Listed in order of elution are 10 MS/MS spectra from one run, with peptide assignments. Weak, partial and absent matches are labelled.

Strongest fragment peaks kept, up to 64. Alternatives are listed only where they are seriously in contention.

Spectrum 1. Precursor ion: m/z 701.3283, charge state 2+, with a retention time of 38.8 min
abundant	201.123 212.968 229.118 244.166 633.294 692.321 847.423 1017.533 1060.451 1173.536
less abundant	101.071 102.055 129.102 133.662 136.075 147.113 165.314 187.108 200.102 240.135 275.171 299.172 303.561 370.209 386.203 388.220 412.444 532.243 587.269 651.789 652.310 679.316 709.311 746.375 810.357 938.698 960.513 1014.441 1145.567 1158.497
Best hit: VEISYTPSDGSPK plus a sodium ion in place of a proton (+21.982 Da), site not determined, probability 90%
Fragment assignments: 102.06 -> imm. E; 129.10 -> y1-H2O; 136.08 -> imm. Y; 147.11 -> y1; 201.12 -> a2; 229.12 -> b2; 244.17 -> y2; 370.21 -> y4-H2O; 388.22 -> y4; 587.27 -> y11(2+); 651.79 -> y12(2+); 692.32 -> precursor-H2O(2+); 709.31 -> y7; 810.36 -> y8; 1014.44 -> b9; 1060.45 -> y10; 1158.50 -> b11; 1173.54 -> y11

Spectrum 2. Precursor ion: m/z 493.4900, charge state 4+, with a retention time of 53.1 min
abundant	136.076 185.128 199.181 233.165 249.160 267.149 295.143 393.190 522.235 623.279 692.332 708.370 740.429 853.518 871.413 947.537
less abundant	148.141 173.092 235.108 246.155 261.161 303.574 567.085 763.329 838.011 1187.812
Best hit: LFDSNNDGKLELTEM(+15.99)AR with an M+2 precursor, probability 90%
Fragment assignments: 233.17 -> a2; 246.16 -> y2; 261.16 -> b2; 393.19 -> y3; 522.24 -> y4; 623.28 -> y5

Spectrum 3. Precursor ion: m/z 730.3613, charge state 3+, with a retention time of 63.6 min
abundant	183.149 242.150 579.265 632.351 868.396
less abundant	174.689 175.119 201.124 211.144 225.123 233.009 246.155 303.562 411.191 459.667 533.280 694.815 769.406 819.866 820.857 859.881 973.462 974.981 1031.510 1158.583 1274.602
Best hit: IQPLPSYDDQNFHVC(+71.04)IAR with an M+2 precursor, probability 99%
Fragment assignments: 175.12 -> y1; 183.15 -> internal PL-CO; 211.14 -> internal PL; 225.12 -> b2-NH3; 242.15 -> b2; 246.16 -> y2; 533.28 -> y4; 632.35 -> y5; 694.82 -> y11(2+); 769.41 -> y6; 819.87 -> y13(2+); 859.88 -> y14-NH3(2+); 868.40 -> y14(2+); 973.46 -> y16(2+); 1158.58 -> y9

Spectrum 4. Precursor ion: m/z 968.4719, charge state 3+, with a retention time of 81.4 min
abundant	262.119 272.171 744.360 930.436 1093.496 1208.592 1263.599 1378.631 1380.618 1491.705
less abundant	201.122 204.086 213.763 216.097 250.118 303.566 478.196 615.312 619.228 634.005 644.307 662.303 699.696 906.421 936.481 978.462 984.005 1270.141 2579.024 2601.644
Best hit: FNTDIAPYTTC(+71.04)LIN(+0.98)GIYWEQNTPR with an M+1 precursor, probability 90%
Fragment assignments: 216.10 -> internal NT; 262.12 -> b2; 272.17 -> y2; 478.20 -> b4; 615.31 -> y5; 644.31 -> b6-H2O; 662.30 -> b6; 744.36 -> y6; 930.44 -> y7; 1093.50 -> y8; 1263.60 -> y10; 1378.63 -> y11; 1491.71 -> y12

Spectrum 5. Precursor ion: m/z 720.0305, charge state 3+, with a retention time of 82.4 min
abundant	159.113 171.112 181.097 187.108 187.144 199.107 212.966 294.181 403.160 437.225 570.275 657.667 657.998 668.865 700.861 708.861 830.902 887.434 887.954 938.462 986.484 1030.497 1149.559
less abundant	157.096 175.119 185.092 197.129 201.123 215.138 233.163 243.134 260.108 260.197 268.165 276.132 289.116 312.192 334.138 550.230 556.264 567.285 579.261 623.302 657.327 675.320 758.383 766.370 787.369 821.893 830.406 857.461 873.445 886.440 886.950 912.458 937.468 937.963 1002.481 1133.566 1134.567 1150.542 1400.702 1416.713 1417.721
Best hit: VSPTIEDPGIFEHIEAM(+31.99)LK, probability 90%
Fragment assignments: 159.11 -> a2; 187.11 -> b2; 260.20 -> y2; 268.17 -> internal PGI; 294.18 -> internal PTI-H2O; 312.19 -> internal PTI; 437.23 -> y7(2+); 623.30 -> y5; 708.86 -> y12(2+); 766.37 -> y13(2+); 821.89 -> y14-H2O(2+); 830.90 -> y14(2+); 873.45 -> y7; 887.43 -> y15(2+); 937.96 -> y16(2+); 938.46 -> y16(2+) M+1; 986.48 -> y17(2+); 1002.48 -> y8; 1149.56 -> y9; 1416.71 -> y12; 1417.72 -> y12 M+1

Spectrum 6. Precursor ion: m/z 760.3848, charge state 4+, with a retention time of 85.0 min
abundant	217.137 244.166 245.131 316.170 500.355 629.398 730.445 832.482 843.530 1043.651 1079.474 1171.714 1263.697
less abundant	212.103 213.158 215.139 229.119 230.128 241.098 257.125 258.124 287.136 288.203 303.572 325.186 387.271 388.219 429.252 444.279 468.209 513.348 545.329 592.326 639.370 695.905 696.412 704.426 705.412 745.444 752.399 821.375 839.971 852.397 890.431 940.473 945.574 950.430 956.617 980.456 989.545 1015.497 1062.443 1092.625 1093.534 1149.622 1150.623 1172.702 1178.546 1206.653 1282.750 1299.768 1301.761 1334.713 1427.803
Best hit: MIALYDNEEVGSESAQGAQSLLTELVLR with an M+2 precursor, probability 95%
Fragment assignments: 213.16 -> internal LV; 215.14 -> internal LT; 217.14 -> a2; 229.12 -> internal EV; 245.13 -> b2; 257.13 -> internal AQG; 287.14 -> internal SAQ; 288.20 -> y2; 316.17 -> b3; 387.27 -> y3; 429.25 -> b4; 500.36 -> y4; 629.40 -> y5; 705.41 -> y13-H2O(2+); 730.45 -> y6; 821.38 -> b7; 843.53 -> y7; 950.43 -> b8; 956.62 -> y8; 1043.65 -> y9; 1062.44 -> b9-NH3; 1079.47 -> b9; 1171.71 -> y10; 1178.55 -> b10; 1282.75 -> y12-NH3; 1299.77 -> y12; 1427.80 -> y13

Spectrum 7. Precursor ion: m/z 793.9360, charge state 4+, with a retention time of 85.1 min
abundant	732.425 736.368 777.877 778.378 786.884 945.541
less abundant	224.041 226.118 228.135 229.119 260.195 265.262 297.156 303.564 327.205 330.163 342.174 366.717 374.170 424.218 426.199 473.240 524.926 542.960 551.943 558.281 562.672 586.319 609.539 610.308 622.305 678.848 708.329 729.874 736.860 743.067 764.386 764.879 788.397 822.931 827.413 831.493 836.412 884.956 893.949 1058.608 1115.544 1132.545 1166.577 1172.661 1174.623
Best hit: TLPQAEALDRAYQIDTVINLNVPFEVIK with an M+2 precursor, probability 90%
Fragment assignments: 260.20 -> y2; 297.16 -> internal PQA; 330.16 -> internal IDT; 342.17 -> internal NLN; 366.72 -> y6(2+); 374.17 -> internal PFE; 426.20 -> internal PQAE; 473.24 -> internal VPFE; 586.32 -> internal PFEVI; 732.43 -> y6; 831.49 -> y7; 893.95 -> b16(2+); 945.54 -> y8; 1172.66 -> y10

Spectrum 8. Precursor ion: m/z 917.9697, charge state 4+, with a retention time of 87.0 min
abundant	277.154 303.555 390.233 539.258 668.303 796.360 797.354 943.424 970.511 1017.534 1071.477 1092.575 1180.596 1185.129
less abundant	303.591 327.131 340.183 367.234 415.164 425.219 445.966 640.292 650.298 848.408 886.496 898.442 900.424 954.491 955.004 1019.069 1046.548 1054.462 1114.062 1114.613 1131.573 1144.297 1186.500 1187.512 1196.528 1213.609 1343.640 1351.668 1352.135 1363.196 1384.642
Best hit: YLIVDFSKPEAPLEIHLAM(+15.99)LALDQFQENYSR with an M+2 precursor, probability 85%
Fragment assignments: 277.15 -> b2; 390.23 -> b3; 425.22 -> y3; 539.26 -> y4; 650.30 -> y10(2+); 668.30 -> y5; 796.36 -> y6; 943.42 -> y7; 1019.07 -> b18(2+); 1046.55 -> b9-NH3; 1054.46 -> y8-NH3; 1071.48 -> y8; 1092.58 -> b19(2+); 1186.50 -> y9; 1187.51 -> y9 M+1

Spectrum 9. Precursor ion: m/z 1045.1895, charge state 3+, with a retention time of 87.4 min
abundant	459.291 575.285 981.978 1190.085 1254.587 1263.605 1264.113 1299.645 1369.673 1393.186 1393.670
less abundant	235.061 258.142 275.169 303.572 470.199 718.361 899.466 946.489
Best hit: SLFSTAFSESLAAEISSVSRDELMDAIQK with an M+1 precursor, probability 90%
Fragment assignments: 258.14 -> y2-NH3; 275.17 -> y2; 459.29 -> y4; 946.49 -> y17(2+); 981.98 -> y18(2+); 1190.09 -> y22(2+); 1263.61 -> y23(2+); 1264.11 -> y23(2+) M+1; 1393.19 -> y26(2+)

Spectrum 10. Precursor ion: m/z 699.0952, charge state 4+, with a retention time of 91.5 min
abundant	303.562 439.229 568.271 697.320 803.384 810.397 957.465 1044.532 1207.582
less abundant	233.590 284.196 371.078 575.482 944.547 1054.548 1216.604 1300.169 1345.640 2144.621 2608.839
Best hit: IN(+0.98)GIFEQLGAYIQESATFLEETYR, probability 75%
Fragment assignments: 439.23 -> y3; 568.27 -> y4; 697.32 -> y5; 803.38 -> b7; 810.40 -> y6; 957.47 -> y7; 1044.53 -> b10; 1207.58 -> b11; 1216.60 -> y10; 1345.64 -> y11

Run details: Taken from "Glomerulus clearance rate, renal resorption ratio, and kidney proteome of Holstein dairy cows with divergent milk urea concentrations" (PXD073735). This one is from Bos taurus. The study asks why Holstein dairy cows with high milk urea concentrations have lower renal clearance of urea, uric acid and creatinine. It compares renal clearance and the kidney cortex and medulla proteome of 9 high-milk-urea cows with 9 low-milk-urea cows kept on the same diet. Sample details: strain: German Holstein; material: kidney cortex and medulla; medium: total mixed ration, 15% crude protein. enzyme=trypsin. Analysis was carried out on Q Exactive HF.